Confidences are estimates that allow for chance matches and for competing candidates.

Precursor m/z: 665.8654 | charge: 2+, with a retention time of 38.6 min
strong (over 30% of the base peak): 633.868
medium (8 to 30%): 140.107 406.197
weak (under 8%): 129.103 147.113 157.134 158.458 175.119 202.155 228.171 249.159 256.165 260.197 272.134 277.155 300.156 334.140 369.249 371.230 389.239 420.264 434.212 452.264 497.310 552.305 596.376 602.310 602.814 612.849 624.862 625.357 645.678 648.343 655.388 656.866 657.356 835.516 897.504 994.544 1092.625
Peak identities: 175.119 [y1], 648.343 [y5], 452.264 [y7++], 256.165 [b2], 272.134 [y2-NH3], 420.264 [y7-CH4SO++], 157.134 [a1], 228.171 [a2], 633.868 [p-CH4SO++], 656.866 [p-H2O++], 657.356 [p-NH3++]
Putative peptide: K(prop)AGDRVM(ox)VLNR
Confidence: very low
Other contenders: -
Observed mass: 1329.716 Da

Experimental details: The sample under study is from Homo sapiens. Sample conditions: strain: U2OS; material: cells (histone gel bands from total extract). The proteins were cleaved with trypsin. The peptide ions were fragmented by HCD; the mass spectrometer was Q Exactive HF.